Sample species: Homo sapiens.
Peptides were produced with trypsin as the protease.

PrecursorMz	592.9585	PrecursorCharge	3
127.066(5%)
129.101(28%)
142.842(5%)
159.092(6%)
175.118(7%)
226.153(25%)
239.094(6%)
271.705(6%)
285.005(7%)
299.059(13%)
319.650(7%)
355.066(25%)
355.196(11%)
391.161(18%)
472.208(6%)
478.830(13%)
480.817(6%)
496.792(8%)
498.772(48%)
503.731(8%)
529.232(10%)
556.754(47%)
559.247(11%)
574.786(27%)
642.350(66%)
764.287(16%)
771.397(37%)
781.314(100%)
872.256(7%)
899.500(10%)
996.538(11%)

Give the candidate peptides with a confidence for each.
RGEEGHDPKEPEQLR
ID confidence: near certain, 99%
Lower-ranked matches: -

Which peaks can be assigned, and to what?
{"175.118": "y1", "226.153": "int PK", "355.196": "int PKE", "391.161": "b7²⁺", "472.208": "b4", "498.772": "y8²⁺", "503.731": "b9²⁺", "529.232": "b5", "559.247": "b10-H2O²⁺", "642.350": "y5", "764.287": "b7-NH3", "771.397": "y6", "781.314": "b7", "996.538": "y8"}

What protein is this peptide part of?
Heterogeneous nuclear ribonucleoprotein A3 (HNRNPA3, P51991), residues 21 to 35.

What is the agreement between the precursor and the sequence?
The computed m/z is 592.9590; the error is therefore -0.8 ppm.

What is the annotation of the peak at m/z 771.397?
m/z 771.397 = y6; the last 6 residues (EPEQLR), charge 1+.

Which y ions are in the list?
y1, y5, y6 and y8.